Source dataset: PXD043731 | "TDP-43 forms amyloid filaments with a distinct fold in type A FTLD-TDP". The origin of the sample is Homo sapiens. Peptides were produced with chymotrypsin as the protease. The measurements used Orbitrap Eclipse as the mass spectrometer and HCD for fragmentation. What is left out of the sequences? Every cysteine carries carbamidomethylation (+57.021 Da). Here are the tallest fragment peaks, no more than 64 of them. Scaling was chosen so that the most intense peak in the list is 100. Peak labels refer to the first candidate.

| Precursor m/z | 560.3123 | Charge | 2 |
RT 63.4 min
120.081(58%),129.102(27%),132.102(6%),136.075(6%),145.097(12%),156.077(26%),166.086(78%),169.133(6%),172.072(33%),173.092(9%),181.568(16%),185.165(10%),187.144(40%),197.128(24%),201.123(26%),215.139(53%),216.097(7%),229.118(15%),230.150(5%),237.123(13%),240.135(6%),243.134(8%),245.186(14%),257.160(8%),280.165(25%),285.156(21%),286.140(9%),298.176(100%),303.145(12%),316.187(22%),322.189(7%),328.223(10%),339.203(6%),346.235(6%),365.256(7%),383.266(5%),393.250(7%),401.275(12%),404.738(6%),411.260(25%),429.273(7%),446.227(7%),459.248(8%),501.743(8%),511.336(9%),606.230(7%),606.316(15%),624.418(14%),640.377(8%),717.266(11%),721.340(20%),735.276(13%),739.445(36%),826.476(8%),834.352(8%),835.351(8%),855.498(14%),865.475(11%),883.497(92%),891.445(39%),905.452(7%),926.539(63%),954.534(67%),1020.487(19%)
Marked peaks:
120.08: immonium F
166.09: y1
185.17: a2
216.10: SGA internal
237.12: y2
404.74: b8-H2O 2+
511.34: b5
624.42: b6
739.45: b7
826.48: b8
855.50: a9
883.50: b9
926.54: a10
954.53: b10
Putative peptide: VLRAALDSGAF (99%)
Mods: none; Elemental formula: C50H82N14O15; Monoisotopic mass: 1118.6084 Da; Intensity explained: 37%; Bond coverage: 6 of 10; Organism: Homo sapiens
Another precursor seems to contribute: VEGLDFHRF [z=2] - b2 229.12, b3 286.14, y2 322.19, y3 459.25, y4 606.32, y5 721.34, y7 891.45, y8 1020.49